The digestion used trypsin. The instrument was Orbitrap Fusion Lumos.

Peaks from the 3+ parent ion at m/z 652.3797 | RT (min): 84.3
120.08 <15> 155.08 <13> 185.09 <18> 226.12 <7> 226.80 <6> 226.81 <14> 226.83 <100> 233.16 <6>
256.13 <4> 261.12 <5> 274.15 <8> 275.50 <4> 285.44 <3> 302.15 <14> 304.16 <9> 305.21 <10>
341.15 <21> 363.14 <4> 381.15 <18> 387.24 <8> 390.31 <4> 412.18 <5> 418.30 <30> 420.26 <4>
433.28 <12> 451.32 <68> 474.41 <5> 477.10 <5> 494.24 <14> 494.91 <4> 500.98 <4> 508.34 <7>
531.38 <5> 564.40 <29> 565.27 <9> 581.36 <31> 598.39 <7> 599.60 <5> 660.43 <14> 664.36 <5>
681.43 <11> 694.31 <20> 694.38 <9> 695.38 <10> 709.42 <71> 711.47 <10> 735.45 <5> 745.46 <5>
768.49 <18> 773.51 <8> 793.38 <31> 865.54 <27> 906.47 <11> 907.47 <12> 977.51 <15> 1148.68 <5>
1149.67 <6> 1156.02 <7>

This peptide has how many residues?
Residue count: 15.

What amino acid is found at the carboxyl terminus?
K, that is, lysine.

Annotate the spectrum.
120.08 immonium F; 302.15 internal-PGF; 305.21 cleaved tag; 363.14 b3-H2O; 381.15 b3; 433.28 y5^2; 451.32 y1; 494.24 b4; 564.40 y2; 565.27 b5; 694.31 b6; 711.47 y3; 768.49 y4; 793.38 b7; 865.54 y5; 906.47 b8; 907.47 b8 13C; 977.51 b9

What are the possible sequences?
NEHIAEVLALPGFIK(tmtpro), probability 99%

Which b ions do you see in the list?
b3, b4, b5, b6, b7, b8 and b9.

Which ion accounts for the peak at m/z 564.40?
For m/z 564.40, the assignment is y2: the last 2 residues (IK), charge 1+.

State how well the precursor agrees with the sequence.
Since the calculated m/z is 652.3810, the error works out to -2.0 ppm.

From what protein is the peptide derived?
DUF4286 domain-containing protein (Bd0698, Q6MPZ0), residues 24 to 38.